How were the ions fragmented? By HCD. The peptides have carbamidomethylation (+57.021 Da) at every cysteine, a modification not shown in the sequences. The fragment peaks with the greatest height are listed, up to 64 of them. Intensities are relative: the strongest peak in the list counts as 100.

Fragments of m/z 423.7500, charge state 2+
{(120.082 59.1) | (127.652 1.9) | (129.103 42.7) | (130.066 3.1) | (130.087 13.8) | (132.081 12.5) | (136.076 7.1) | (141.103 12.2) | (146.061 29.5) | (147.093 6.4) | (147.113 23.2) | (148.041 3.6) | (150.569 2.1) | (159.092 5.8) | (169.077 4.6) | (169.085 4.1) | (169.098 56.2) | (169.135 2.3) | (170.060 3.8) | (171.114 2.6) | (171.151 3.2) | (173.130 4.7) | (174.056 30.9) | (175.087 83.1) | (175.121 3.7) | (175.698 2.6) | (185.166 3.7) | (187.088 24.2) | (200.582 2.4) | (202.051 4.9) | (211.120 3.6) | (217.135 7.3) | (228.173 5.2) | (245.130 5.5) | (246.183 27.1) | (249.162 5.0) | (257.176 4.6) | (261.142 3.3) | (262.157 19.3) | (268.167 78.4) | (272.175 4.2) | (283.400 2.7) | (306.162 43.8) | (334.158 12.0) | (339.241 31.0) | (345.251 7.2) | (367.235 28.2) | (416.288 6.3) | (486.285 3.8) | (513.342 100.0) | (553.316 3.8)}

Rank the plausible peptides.
FWPAVVK
Match confidence: 0.99

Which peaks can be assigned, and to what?
120.082 imm(F), 129.103 y(1)-H2O, 130.087 y(1)-NH3, 147.113 y(1), 159.092 imm(W), 228.173 y(2)-H2O, 246.183 y(2), 257.176 y(5)++, 268.167 int. PAV, 306.162 a(2), 334.158 b(2), 345.251 y(3), 367.235 int. PAVV, 416.288 y(4), 513.342 y(5)

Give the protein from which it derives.
PWWP domain-containing DNA repair factor 3A (PWWP3A, Q2TAK8), residues 424 to 430; the same sequence is also encoded elsewhere (other genes: 1).

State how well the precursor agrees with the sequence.
The deviation from the calculated m/z of 423.7473 is +6.5 ppm.